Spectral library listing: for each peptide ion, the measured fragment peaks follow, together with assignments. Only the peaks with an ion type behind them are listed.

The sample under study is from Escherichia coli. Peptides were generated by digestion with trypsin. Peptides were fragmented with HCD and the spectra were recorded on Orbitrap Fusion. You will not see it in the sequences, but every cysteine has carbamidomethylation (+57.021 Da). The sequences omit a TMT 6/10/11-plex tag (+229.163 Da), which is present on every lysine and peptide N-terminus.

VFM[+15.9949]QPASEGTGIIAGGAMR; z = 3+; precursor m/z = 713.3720
• 141.10, 8 [internal-PA-CO]
• 158.09, 5 [y1-NH3]
• 159.08, 5 [internal-AS]
• 169.10, 7 [internal-PA]
• 175.12, 21 [y1]
• 217.08, 6 [internal-SE]
• 238.12, 10 [internal-PAS-H2O]
• 256.13, 8 [internal-PAS]
• 257.12, 6 [internal-AGGA]
• 289.13, 12 [y2-NH3]
• 434.22, 9 [y4]
• 491.24, 45 [y5]
• 545.25, 5 [y6-NH3]
• 562.28, 58 [y6]
• 623.35, 44 [b3]
• 675.36, 64 [y7]
• 751.41, 100 [b4]
• 788.44, 14 [y8]
• 845.46, 37 [y9]
• 855.50, 8 [b6-CH4SO]
• 919.50, 23 [b6]
• 946.51, 11 [y10]
• 985.52, 7 [y11-H2O]
• 1003.53, 30 [y11]
• 1006.53, 8 [b7]
• 1114.57, 6 [y12-H2O]
• 1132.58, 9 [y12]
• 1135.57, 6 [b8]
• 1201.60, 7 [y13-H2O]
• 1202.60, 9 [y13-H2O+i]
• 1219.61, 20 [y13]
• 1290.65, 5 [y14]
• 1350.66, 8 [b11]
Posterior probability: 99%